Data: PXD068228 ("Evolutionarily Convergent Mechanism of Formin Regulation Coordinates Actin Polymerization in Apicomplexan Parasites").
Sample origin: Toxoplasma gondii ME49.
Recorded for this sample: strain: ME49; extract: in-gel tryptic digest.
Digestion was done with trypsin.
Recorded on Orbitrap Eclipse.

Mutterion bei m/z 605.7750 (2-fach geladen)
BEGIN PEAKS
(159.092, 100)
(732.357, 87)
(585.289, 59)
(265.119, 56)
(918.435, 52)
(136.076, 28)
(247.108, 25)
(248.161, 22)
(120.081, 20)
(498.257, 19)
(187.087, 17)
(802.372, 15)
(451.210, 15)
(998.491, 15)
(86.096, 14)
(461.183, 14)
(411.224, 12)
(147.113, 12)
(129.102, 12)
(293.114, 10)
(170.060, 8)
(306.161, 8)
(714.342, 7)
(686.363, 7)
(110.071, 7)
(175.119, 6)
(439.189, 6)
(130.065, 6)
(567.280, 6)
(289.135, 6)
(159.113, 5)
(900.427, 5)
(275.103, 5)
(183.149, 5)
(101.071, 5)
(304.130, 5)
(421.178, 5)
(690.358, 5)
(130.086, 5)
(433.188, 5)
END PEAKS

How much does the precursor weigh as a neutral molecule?
Result 1209.535 Da; calc: (m/z − 1.00728) × 2.

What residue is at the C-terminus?
Lysine, written K.

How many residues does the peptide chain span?
The peptide has 9 residues.

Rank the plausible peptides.
EYWFSSYTK
Conf.: very high
Close rivals: none found

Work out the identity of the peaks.
147.113 = y1 | 248.161 = y2 | 411.224 = y3 | 498.257 = y4 | 585.289 = y5 | 732.357 = y6 | 918.435 = y7 | 293.114 = b2 | 129.102 = y1-H2O | 130.086 = y1-NH3 | 567.280 = y5-H2O | 714.342 = y6-H2O | 900.427 = y7-H2O | 451.210 = y7-NH3^2+ | 275.103 = b2-H2O | 461.183 = b3-H2O | 265.119 = a2 | 120.081 = imm. F | 136.076 = imm. Y | 159.092 = imm. W

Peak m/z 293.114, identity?
The identity of the m/z 293.114 peak is b2: the first 2 residues (EY), charge 1+.

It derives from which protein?
WW domain protein (TGME49_306220, A0A125YQ80), residues 144 to 152.